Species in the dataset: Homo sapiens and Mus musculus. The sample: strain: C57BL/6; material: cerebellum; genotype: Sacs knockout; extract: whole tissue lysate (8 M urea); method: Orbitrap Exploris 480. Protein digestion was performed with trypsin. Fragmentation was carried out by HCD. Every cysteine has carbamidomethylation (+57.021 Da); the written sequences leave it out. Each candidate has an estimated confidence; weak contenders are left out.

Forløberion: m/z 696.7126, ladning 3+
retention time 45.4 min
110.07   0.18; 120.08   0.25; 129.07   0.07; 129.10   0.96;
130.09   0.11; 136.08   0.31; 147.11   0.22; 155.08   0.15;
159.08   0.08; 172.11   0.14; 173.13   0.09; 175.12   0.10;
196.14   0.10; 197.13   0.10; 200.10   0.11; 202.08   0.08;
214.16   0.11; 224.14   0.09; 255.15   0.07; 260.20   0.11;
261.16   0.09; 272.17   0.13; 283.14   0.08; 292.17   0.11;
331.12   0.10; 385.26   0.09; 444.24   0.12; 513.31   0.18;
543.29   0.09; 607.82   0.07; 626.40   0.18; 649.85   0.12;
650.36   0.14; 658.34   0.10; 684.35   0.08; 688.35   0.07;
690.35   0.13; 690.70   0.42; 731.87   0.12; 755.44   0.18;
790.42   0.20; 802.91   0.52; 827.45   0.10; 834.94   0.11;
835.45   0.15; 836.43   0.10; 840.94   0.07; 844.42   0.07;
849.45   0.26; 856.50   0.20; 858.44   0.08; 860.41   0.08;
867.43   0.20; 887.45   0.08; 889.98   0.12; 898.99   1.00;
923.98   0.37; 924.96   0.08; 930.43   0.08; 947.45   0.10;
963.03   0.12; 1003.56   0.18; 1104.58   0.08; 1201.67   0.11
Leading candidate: YKVERNPPTFTELQLPR
Reliability: 0.99
Calculated monoisotopic mass: 2087.1164 Da; Bonds covered: 13 of 16; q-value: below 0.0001; Organism: Mus musculus; Order taken from the database: E4-N6, P8-T9
Annotation: immonium F 120.08; immonium Y 136.08; y1 175.12; y2-NH3 255.15; y2 272.17; b2 292.17; y3 385.26; b7 2+ 444.24; y4 513.31; b9 2+ 543.29; b10-H2O 2+ 607.82; y5 626.40; y11 2+ 649.85; y11 2+ 13C 650.36; b11-H2O 2+ 658.34; prec-H2O 3+ 690.70; b12 2+ 731.87; y6 755.44; b6 790.42; y14-NH3 2+ 840.94; y14 2+ 849.45; y7 856.50; y15-H2O 2+ 889.98; y15 2+ 898.99; y16 2+ 963.03; y8 1003.56; y10 1201.67